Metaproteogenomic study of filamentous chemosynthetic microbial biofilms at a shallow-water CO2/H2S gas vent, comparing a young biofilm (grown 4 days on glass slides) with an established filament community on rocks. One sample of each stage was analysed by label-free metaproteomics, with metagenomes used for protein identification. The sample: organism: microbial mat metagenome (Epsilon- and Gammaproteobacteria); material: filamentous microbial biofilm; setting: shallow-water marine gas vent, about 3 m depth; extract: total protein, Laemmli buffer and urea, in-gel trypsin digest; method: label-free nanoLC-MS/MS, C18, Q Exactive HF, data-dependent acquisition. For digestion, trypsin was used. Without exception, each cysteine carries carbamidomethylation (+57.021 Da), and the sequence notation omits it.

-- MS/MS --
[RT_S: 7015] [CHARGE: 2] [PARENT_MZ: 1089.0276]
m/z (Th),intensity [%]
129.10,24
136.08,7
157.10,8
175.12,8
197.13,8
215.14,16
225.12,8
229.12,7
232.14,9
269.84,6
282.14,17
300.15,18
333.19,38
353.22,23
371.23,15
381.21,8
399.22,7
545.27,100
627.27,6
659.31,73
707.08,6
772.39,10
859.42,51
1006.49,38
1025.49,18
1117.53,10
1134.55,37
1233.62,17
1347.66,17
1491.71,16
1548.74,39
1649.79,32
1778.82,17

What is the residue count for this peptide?
Length: 21 residues.

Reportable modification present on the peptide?
Negative.

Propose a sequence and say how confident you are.
EIGVETGGSNVQFSINPESGR - almost certain

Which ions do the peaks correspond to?
int GV-CO 129.10, int GV 157.10, y_1+ 175.12, a_2+ 215.14, b_2-H2O+ 225.12, int VE 229.12, y_2+ 232.14, b_3-H2O+ 282.14, b_3+ 300.15, a_4+ 371.23, b_4-H2O+ 381.21, b_4+ 399.22, y_5+ 545.27, y_6+ 659.31, y_7+ 772.39, y_8+ 859.42, y_9+ 1006.49, b_11-H2O+ 1025.49, y_10-NH3+ 1117.53, y_10+ 1134.55, y_11+ 1233.62, y_12+ 1347.66, y_14+ 1491.71, y_15+ 1548.74, y_16+ 1649.79, y_17+ 1778.82

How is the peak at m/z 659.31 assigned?
At m/z 659.31 the ion is y_6+, which denotes the last 6 residues (NPESGR), charge 1+.